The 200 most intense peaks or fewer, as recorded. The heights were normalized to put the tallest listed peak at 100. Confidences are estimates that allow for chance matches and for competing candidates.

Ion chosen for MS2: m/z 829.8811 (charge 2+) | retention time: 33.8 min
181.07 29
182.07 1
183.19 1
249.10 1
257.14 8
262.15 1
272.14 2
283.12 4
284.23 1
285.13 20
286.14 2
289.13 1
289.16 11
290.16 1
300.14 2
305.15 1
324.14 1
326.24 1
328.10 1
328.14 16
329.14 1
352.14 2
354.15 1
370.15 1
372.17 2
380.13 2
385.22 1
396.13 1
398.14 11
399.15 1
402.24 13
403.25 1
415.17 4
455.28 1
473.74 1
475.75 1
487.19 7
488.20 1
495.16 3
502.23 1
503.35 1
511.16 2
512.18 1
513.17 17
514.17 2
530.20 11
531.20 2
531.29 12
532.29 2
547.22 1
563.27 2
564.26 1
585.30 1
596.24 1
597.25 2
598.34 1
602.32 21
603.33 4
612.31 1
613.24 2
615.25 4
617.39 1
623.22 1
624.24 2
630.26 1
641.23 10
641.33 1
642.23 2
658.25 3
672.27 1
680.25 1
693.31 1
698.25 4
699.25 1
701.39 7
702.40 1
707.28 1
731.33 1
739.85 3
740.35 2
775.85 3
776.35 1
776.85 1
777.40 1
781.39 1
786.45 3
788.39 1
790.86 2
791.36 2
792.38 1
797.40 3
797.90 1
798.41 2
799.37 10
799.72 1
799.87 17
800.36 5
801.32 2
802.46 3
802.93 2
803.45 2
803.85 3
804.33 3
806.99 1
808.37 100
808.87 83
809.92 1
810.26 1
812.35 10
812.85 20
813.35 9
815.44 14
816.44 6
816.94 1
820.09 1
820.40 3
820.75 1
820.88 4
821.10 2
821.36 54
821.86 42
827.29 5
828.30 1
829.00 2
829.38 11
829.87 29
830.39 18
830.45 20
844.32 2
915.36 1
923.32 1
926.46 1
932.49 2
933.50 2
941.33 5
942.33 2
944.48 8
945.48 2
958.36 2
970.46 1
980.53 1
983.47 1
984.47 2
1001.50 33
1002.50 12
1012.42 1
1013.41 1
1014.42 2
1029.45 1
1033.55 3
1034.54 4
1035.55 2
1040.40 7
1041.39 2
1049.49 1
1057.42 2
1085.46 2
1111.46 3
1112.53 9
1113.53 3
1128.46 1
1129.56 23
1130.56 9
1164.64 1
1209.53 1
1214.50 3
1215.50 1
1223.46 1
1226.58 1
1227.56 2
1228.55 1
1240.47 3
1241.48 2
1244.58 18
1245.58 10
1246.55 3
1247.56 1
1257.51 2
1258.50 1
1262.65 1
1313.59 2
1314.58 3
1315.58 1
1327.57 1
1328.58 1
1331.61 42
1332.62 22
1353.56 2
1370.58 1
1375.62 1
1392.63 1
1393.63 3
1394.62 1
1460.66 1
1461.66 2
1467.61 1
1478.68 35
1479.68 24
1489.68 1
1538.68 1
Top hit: (carb)-HFSDQGENVAEINR (high)
Chemical formula: C68H103N23O26 | Monoisotopic mass: 1657.7445 Da | Precursor error: +1.9 ppm | Matched intensity: 54% | Protein's organism: Homo sapiens | Measured neutral mass: 1657.748 Da | Stretches of unproven order: N13-R14
Annotated peaks: b1+ at 181.07; b1+ isotope at 182.07; y2-NH3+ at 272.14; y2+ at 289.16; y2+ isotope at 290.16; a2+ at 300.14; b2+ at 328.14; b2+ isotope at 329.14; y3-NH3+ at 385.22; y3+ at 402.24; y3+ isotope at 403.25; b3+ at 415.17; b4+ at 530.20; b4+ isotope at 531.20; y4+ at 531.29; y4+ isotope at 532.29; y5-NH3+ at 585.30; y5+ at 602.32; y5+ isotope at 603.33; a5+ at 630.26; b5-NH3+ at 641.23; b5-NH3+ isotope at 642.23; b5+ at 658.25; b6-NH3+ at 698.25; b6-NH3+ isotope at 699.25; y6+ at 701.39; y6+ isotope at 702.40; y13-NH3++ at 731.33; y13++ at 739.85; y13++ isotope at 740.35; y7+ at 815.44; y7+ isotope at 816.44; prec-H2O++ at 820.88; prec-NH3++ at 821.36; prec-NH3++ isotope at 821.86; b7-NH3+ at 827.29; b7-NH3+ isotope at 828.30; prec++ at 829.87; b7+ at 844.32; y8-H2O+ at 926.46; b8-NH3+ at 941.33; y8+ at 944.48; y8+ isotope at 945.48; b8+ at 958.36; y9-NH3+ at 984.47; y9+ at 1001.50; y9+ isotope at 1002.50; b9-NH3+ at 1040.40; b9+ at 1057.42; y10-NH3+ at 1112.53; b10+ at 1128.46; y10+ at 1129.56; y10+ isotope at 1130.56; y11-H2O+ at 1226.58; y11-NH3+ at 1227.56; y11-NH3+ isotope at 1228.55; b11-NH3+ at 1240.47; b11-NH3+ isotope at 1241.48; y11+ at 1244.58; y11+ isotope at 1245.58; b11+ at 1257.51; b11+ isotope at 1258.50; y12-H2O+ at 1313.59; y12-NH3+ at 1314.58; y12-NH3+ isotope at 1315.58; y12+ at 1331.61; y12+ isotope at 1332.62; b12-NH3+ at 1353.56; b12+ at 1370.58; y13-H2O+ at 1460.66; y13-NH3+ at 1461.66; b13-NH3+ at 1467.61; y13+ at 1478.68; y13+ isotope at 1479.68

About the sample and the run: Species of origin: Homo sapiens. Recorded for this sample: strain: BT-474; material: cultured breast cancer cells; extract: full proteome, hydrophilic strong anion exchange fractionation; fraction: 14. Protein digestion was performed with trypsin. Fragmentation: HCD.